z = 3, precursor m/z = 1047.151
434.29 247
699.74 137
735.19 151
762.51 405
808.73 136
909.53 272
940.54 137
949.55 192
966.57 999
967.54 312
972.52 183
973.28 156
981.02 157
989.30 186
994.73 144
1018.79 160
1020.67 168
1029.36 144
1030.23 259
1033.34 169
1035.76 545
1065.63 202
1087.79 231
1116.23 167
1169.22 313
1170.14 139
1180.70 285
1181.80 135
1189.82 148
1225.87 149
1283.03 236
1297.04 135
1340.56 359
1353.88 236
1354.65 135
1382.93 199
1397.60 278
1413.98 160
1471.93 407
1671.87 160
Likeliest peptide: VVDFDNLDDYKEAFAGC(cam)DVGFNTLGTTR
Probability: 99%
Could also be: none close
Modifications: carbamidomethylation on C17 | Theoretical neutral mass: 3138.4240 Da | Explained intensity: 65% | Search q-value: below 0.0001 | Observed mass: 3138.431 Da | Order taken from the database: V1-D3, F4-D5, D8-Y10, K11-A13, G16-C17, N22-T23, G25-R28
Peak assignments: 434.29: y4; 762.51: y7; 909.53: y8; 966.57: y9; 1065.63: y10; 1180.70: y11; 1397.60: y13; 735.19: y14++; 808.73: y15++; 972.52: y18++; 1169.22: y21++; 1225.87: y22++; 1283.03: y23++; 1413.98: y25++; 1671.87: b14; 1087.79: b19++; 1116.23: b20++; 1189.82: b21++; 1297.04: b23++; 1353.88: b24++; 949.55: y9-NH3; 1340.56: y12 or y24++; 967.54: y9 iso1; 1181.80: y11 iso1

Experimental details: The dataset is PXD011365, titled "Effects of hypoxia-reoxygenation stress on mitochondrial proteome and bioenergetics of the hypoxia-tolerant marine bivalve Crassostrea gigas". The sample comes from Magallana gigas. Recorded for this sample: material: gill mitochondria; extract: phosphoprotein-enriched mitochondrial proteins. Proteins were cut into peptides with trypsin. MS2 resolution: low (0.5 m/z tolerance).